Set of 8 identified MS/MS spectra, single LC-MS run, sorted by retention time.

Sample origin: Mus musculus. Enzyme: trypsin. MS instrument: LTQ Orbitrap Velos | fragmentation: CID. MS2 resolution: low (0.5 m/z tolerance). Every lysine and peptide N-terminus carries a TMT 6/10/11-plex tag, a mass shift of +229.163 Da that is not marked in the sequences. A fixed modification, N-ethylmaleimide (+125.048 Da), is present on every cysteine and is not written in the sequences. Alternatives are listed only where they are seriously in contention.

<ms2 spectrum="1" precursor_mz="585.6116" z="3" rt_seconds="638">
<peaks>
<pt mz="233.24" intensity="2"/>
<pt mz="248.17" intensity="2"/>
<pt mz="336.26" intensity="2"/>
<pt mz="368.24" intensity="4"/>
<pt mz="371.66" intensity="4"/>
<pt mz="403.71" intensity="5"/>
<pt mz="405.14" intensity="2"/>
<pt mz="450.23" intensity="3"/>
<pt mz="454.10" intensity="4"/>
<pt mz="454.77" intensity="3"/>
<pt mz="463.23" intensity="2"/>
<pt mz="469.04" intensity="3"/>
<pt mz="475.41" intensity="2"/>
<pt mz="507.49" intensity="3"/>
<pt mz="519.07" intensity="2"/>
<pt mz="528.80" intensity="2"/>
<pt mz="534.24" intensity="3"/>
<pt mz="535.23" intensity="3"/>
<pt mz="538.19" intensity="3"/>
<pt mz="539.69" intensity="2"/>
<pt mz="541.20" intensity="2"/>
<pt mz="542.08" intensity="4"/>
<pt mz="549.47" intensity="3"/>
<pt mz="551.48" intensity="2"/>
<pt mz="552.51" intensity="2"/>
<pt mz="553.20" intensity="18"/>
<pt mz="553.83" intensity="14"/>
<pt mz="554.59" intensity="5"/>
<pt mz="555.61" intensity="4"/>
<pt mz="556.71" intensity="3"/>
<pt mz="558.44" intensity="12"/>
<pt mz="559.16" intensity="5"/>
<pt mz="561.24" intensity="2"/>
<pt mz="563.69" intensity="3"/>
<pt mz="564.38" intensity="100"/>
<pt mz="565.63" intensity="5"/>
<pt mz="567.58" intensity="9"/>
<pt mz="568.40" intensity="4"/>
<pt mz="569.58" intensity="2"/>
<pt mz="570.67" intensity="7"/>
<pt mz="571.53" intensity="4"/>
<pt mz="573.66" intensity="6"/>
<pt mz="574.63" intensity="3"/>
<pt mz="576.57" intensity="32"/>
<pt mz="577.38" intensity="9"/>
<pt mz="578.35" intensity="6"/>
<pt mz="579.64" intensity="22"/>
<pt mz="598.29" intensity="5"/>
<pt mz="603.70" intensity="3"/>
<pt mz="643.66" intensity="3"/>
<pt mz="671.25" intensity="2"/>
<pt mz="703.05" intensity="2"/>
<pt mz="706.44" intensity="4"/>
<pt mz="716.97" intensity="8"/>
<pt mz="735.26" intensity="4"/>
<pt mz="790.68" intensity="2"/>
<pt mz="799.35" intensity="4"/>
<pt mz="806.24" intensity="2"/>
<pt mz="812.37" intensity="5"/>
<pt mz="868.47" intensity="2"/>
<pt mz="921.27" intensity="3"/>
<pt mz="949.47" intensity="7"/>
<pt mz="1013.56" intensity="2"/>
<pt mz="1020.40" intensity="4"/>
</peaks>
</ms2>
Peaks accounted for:
| m/z | ion |
|---|---|
| 598.29 | y4 |
| 403.71 | y6^2 |
| 450.23 | b2 |
| 706.44 | b4 |
| 949.47 | b6 |
Sequences that fit:
1. GYQQQDAHEFM[+15.9949]R [99%]
Modifications: oxidation on M11

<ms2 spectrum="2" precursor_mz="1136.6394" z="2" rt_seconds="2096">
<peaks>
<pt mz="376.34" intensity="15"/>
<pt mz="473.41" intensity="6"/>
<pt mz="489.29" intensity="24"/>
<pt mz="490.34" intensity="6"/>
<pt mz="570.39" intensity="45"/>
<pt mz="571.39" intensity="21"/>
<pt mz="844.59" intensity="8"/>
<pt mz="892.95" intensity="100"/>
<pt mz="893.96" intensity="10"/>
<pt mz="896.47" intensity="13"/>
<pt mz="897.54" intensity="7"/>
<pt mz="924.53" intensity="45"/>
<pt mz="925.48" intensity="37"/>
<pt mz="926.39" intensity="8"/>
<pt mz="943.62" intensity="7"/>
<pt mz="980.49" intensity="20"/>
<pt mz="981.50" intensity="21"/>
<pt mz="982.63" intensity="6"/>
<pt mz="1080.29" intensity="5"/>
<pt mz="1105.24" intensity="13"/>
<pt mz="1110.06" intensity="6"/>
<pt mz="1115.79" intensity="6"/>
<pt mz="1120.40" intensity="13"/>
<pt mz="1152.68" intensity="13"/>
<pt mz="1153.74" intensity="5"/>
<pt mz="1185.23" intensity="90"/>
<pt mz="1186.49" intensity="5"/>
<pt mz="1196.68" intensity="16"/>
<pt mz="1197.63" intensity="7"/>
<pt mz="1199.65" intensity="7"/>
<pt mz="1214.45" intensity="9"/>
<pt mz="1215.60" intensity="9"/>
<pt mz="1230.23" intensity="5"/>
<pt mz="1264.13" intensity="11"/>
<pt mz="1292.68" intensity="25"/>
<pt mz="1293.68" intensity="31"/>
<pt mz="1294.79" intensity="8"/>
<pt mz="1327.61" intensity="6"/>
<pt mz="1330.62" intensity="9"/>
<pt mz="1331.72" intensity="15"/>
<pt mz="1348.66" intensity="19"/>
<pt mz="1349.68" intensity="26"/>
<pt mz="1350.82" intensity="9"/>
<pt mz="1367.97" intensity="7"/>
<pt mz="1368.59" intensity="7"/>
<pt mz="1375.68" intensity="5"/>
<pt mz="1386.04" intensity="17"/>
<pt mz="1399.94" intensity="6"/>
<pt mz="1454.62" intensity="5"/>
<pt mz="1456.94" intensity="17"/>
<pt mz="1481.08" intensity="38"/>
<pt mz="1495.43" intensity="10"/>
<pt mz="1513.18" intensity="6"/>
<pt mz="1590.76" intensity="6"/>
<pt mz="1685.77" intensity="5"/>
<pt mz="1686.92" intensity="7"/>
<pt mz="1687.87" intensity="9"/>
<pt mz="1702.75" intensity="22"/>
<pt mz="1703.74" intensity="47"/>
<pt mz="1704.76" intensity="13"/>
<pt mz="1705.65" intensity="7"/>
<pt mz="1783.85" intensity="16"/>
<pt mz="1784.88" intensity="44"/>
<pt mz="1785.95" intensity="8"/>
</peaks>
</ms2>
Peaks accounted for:
| m/z | ion |
|---|---|
| 376.34 | y1 |
| 473.41 | y2 |
| 570.39 | y3 |
| 924.53 | y6 |
| 1292.68 | y10 |
| 1686.92 | y14 |
| 1783.85 | y15 |
| 892.95 | y15^2 |
| 489.29 | b3 |
| 980.49 | b8 |
| 1348.66 | b12 |
| 1702.75 | b15 |
| 1330.62 | b12-18 |
| 1331.72 | b12-17 |
| 1685.77 | b15-17 |
| 490.34 | b3 iso1 |
| 571.39 | y3 iso1 |
Sequences that fit:
1. SATPPPAEPASLPQEPPK [90%]
Modifications: only the fixed ones

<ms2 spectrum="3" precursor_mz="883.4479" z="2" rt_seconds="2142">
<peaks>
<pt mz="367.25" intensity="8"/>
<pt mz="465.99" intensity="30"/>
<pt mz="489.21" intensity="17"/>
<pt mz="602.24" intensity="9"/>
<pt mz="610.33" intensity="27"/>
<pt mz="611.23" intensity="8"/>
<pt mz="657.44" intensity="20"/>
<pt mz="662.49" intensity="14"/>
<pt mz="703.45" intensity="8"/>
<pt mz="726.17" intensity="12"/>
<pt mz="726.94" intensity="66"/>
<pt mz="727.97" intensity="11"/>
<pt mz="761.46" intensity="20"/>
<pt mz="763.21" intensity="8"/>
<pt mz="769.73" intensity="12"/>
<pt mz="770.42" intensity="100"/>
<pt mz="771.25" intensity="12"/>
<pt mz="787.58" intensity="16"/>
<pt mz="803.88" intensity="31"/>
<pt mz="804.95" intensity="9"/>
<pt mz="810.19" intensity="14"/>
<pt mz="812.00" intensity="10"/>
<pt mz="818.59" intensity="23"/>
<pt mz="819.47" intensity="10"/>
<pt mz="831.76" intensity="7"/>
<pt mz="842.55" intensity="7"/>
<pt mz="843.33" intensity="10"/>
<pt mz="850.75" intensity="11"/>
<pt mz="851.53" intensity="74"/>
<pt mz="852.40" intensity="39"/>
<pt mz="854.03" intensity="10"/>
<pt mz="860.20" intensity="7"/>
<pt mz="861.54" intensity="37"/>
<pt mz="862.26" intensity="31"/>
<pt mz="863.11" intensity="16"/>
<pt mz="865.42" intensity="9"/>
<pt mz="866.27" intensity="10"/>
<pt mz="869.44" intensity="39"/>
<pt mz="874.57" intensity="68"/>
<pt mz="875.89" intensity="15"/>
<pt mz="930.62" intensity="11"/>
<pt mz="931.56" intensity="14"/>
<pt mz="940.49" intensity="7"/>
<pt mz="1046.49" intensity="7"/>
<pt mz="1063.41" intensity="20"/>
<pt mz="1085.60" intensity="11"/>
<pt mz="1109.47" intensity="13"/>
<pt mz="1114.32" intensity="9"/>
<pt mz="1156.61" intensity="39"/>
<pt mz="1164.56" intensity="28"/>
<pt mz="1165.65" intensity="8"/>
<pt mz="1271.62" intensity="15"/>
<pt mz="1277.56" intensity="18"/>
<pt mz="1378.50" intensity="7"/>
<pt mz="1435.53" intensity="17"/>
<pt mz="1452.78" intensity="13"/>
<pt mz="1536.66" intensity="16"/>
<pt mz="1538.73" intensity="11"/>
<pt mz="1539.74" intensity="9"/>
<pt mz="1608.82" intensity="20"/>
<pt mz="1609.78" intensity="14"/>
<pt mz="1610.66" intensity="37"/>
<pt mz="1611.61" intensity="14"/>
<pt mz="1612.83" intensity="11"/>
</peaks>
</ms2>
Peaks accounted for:
| m/z | ion |
|---|---|
| 1063.41 | y8 |
| 1164.56 | y9 |
| 1277.56 | y10 |
| 1378.50 | y11 |
| 1435.53 | y12 |
| 489.21 | b3 |
| 602.24 | b4 |
| 703.45 | b5 |
| 1046.49 | b8 |
| 874.57 | precursor-18^2 |
| 1165.65 | y9 iso1 |
Sequences that fit:
1. TGTLTTNQMSVCR [90%]
Modifications: only the fixed ones

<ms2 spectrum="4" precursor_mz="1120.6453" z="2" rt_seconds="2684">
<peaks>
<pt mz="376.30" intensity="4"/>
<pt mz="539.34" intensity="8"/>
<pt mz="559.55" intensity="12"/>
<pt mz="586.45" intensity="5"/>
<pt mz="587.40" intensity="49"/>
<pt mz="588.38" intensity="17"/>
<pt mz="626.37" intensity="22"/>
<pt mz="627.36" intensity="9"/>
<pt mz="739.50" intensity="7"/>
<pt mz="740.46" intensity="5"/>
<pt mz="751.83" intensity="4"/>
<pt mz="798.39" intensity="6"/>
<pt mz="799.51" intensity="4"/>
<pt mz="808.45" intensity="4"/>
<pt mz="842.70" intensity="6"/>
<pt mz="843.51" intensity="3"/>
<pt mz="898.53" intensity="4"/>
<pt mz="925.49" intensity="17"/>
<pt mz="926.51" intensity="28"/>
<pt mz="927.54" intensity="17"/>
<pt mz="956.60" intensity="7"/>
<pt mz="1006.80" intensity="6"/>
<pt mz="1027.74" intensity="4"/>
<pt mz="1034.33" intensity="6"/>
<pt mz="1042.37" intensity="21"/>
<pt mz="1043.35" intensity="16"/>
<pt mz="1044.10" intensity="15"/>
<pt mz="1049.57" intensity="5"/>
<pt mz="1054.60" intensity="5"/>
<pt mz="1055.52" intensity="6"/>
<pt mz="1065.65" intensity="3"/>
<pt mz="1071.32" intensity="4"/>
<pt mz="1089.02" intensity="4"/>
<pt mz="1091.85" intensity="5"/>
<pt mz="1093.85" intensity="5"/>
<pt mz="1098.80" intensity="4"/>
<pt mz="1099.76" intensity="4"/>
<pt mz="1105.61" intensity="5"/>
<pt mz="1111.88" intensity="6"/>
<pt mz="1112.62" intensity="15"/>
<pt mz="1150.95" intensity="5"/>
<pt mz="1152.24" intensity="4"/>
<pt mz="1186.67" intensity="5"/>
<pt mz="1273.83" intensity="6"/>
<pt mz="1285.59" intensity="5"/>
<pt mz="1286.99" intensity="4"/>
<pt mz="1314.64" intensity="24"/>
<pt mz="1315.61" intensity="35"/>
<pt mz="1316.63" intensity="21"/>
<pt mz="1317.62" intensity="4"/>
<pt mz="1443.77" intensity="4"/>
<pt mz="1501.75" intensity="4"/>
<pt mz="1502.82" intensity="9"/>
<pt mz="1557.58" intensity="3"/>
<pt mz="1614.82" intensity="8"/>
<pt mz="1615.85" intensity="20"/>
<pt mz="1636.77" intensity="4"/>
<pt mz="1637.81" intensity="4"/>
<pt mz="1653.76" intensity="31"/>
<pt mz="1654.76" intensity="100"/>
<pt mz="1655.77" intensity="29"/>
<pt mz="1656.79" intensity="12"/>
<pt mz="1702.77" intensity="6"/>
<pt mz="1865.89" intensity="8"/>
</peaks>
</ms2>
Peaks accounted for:
| m/z | ion |
|---|---|
| 376.30 | y1 |
| 539.34 | y2 |
| 626.37 | y3 |
| 739.50 | y4 |
| 925.49 | y5 |
| 1054.60 | y6 |
| 1314.64 | y8 |
| 1653.76 | y11 |
| 587.40 | b1 |
| 798.39 | b3 |
| 926.51 | b4 |
| 1186.67 | b6 |
| 1315.61 | b7 |
| 1501.75 | b8 |
| 1614.82 | b9 |
| 1636.77 | y11-17 |
| 559.55 | a1 |
| 898.53 | a4 |
| 1112.62 | precursor-17^2 |
| 588.38 | b1 iso1 |
| 627.36 | y3 iso1 |
| 799.51 | b3 iso1 |
| 927.54 | b4 iso1 |
| 1316.63 | b7 iso1 |
| 1637.81 | y11-17 iso1 |
Sequences that fit:
1. KPNQPYEWISYK [99%]
Modifications: only the fixed ones

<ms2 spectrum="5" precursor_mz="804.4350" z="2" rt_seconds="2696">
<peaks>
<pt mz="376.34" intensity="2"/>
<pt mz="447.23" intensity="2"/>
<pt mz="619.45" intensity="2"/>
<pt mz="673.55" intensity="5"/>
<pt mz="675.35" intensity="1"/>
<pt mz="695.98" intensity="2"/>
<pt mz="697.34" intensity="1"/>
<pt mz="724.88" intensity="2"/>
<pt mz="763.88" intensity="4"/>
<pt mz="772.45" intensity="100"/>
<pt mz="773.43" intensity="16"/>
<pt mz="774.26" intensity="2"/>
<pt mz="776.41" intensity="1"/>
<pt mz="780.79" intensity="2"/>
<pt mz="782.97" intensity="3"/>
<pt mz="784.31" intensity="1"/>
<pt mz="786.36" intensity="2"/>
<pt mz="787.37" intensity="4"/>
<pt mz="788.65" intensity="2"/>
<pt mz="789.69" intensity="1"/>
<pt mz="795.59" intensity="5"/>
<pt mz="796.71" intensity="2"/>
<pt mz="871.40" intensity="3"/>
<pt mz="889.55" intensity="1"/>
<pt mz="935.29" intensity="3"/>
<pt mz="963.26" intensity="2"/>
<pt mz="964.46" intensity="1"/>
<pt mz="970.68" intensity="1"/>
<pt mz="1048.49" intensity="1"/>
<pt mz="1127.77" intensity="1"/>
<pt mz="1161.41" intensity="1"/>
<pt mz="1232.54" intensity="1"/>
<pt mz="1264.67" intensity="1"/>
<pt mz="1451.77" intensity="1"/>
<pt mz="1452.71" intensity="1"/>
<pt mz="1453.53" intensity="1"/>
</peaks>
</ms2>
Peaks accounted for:
| m/z | ion |
|---|---|
| 376.34 | y1 |
| 673.55 | y4 |
| 935.29 | b5 |
| 871.40 | y6-18 |
| 795.59 | precursor-18^2 |
Sequences that fit:
1. NCM[+15.9949]TDLLAK [90%]
Modifications: oxidation on M3

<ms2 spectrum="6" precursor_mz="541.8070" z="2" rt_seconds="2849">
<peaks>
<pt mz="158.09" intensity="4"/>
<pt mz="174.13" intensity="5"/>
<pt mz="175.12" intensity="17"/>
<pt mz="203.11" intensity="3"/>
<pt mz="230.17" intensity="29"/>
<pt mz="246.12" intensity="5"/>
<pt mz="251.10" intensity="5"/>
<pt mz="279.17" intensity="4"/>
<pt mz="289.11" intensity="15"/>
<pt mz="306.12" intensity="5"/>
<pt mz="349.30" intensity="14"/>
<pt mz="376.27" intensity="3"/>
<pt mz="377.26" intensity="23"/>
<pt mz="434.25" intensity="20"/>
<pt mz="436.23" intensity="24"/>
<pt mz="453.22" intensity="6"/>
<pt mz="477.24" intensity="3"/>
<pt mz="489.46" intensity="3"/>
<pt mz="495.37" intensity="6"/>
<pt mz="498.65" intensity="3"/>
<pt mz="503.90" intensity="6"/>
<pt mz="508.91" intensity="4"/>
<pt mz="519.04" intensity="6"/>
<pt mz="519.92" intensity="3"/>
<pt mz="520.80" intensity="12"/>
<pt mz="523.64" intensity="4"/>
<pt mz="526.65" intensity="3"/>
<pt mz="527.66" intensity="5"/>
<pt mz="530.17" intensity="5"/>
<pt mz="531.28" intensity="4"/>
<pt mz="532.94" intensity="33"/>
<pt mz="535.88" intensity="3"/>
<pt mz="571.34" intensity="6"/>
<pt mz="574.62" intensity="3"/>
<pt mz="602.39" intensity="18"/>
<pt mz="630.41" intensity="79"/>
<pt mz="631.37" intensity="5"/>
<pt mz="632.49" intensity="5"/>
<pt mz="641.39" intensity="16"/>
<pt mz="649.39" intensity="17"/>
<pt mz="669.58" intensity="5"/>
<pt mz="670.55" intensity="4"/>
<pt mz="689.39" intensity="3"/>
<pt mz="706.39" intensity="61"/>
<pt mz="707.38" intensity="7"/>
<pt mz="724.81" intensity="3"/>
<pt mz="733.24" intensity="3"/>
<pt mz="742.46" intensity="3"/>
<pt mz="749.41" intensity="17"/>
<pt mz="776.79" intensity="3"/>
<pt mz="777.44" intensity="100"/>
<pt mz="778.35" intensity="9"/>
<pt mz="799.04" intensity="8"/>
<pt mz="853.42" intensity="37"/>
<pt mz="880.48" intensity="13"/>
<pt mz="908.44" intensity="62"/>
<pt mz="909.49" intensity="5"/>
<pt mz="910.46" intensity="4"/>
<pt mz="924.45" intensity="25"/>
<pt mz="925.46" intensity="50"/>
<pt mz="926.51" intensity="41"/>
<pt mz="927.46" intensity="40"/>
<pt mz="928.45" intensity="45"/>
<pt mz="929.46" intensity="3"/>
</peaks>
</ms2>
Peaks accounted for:
| m/z | ion |
|---|---|
| 175.12 | y1 |
| 306.12 | y2 |
| 453.22 | y3 |
| 649.39 | y5 |
| 706.39 | y6 |
| 377.26 | b1 |
| 434.25 | b2 |
| 531.28 | b3 |
| 630.41 | b4 |
| 777.44 | b5 |
| 908.44 | b6 |
| 158.09 | y1-17 |
| 289.11 | y2-17 |
| 436.23 | y3-17 |
| 689.39 | y6-17 |
| 349.30 | a1 |
| 602.39 | a4 |
| 880.48 | a6 |
| 532.94 | precursor-18^2 |
| 707.38 | y6 iso1 |
| 778.35 | b5 iso1 |
| 909.49 | b6 iso1 |
Sequences that fit:
1. FGPVFMR [99%]
Modifications: only the fixed ones

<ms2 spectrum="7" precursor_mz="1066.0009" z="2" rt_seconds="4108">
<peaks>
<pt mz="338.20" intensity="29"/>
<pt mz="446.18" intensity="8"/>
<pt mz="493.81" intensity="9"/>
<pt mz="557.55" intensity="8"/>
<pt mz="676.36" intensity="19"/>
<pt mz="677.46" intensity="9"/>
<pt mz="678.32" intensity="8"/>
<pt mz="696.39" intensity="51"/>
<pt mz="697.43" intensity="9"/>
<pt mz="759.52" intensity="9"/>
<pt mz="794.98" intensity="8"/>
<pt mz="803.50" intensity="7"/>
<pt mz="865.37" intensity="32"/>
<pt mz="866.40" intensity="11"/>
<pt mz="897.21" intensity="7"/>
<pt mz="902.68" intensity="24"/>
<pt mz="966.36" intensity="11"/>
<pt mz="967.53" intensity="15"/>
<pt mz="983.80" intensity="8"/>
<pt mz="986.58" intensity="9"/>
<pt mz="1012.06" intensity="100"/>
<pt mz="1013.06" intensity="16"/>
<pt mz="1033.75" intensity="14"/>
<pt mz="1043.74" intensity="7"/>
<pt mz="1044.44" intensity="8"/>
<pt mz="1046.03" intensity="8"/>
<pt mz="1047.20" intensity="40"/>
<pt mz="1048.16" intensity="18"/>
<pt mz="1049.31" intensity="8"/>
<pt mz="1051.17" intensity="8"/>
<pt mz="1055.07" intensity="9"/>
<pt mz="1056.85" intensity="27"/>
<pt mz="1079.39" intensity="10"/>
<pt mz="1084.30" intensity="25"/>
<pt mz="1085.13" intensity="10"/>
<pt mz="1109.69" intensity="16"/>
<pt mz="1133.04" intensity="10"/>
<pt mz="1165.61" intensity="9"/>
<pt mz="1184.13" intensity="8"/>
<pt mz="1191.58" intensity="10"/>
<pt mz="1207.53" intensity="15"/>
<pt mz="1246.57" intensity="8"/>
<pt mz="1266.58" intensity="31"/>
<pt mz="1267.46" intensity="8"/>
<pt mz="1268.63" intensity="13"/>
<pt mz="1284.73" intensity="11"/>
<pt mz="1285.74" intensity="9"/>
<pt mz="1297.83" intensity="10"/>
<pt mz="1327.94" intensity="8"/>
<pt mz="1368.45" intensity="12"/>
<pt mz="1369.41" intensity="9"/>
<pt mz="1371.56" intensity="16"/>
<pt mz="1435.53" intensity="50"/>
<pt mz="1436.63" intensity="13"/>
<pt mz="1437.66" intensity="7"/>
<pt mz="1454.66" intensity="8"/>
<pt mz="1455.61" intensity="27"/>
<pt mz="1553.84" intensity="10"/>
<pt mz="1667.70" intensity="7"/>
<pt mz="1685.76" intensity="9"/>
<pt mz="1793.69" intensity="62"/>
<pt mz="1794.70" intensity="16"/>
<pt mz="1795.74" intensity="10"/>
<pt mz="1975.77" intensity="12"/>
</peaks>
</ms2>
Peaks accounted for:
| m/z | ion |
|---|---|
| 338.20 | y2 |
| 696.39 | y6 |
| 1165.61 | y10 |
| 1266.58 | y11 |
| 865.37 | b4 |
| 966.36 | b5 |
| 1079.39 | b6 |
| 1207.53 | b7 |
| 1435.53 | b9 |
| 1793.69 | b13 |
| 1056.85 | precursor-18^2 |
| 697.43 | y6 iso1 |
| 866.40 | b4 iso1 |
| 1267.46 | y11 iso1 |
| 1436.63 | b9 iso1 |
| 1794.70 | b13 iso1 |
Sequences that fit:
1. EYCDTLQLDSGVDYR [90%]
Modifications: only the fixed ones

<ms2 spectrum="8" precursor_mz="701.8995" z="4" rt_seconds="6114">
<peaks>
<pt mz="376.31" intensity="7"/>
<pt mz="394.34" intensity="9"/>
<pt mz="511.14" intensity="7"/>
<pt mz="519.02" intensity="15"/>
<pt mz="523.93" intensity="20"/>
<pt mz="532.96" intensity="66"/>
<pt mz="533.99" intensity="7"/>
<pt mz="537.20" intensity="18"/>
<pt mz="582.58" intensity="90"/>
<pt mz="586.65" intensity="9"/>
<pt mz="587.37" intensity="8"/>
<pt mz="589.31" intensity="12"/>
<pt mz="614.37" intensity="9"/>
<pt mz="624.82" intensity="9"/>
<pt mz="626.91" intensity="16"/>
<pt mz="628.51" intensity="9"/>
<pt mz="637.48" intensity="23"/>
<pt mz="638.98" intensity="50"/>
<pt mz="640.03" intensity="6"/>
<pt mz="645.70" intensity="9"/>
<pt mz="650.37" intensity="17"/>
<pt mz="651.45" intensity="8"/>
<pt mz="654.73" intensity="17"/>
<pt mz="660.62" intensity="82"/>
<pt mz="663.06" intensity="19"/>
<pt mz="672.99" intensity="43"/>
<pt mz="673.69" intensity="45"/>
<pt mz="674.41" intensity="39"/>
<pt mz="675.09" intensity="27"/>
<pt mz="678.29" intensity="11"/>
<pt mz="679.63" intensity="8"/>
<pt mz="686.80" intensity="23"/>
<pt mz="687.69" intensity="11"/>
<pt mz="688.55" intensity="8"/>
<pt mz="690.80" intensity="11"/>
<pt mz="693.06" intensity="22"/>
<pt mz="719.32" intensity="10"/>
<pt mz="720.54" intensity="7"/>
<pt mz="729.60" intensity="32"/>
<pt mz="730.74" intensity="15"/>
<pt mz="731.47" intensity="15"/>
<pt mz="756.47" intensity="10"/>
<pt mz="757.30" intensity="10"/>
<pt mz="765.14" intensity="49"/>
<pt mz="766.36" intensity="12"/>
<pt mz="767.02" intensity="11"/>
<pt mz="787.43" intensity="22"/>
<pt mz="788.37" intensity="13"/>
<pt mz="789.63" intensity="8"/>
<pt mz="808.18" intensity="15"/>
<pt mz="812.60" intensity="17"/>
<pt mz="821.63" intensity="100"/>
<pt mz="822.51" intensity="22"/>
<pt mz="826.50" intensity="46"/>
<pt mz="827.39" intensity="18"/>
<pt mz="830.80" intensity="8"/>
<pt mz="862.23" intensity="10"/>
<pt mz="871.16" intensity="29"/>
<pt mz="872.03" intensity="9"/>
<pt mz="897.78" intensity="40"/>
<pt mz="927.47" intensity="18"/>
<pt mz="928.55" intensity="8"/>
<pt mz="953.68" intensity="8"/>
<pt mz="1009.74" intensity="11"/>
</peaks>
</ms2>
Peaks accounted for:
| m/z | ion |
|---|---|
| 537.20 | y4 |
| 650.37 | y5 |
| 787.43 | y6 |
| 394.34 | y6^2 |
| 637.48 | y11^2 |
| 672.99 | y12^2 |
| 729.60 | y13^2 |
| 765.14 | y14^2 |
| 871.16 | y16^2 |
| 660.62 | y18^3 |
| 614.37 | b4 |
| 826.50 | b6 |
| 927.47 | b7 |
| 532.96 | b8^2 |
| 582.58 | b9^2 |
| 638.98 | b10^2 |
| 674.41 | b11^2 |
| 1009.74 | b18^2 |
| 821.63 | y15^2 or y23^3 |
| 651.45 | y5 iso1 |
| 788.37 | y6 iso1 |
| 827.39 | b6 iso1 |
| 928.55 | b7 iso1 |
Sequences that fit:
1. LALSPDTHVLALATGTNIHLFNTR [99%]
Modifications: only the fixed ones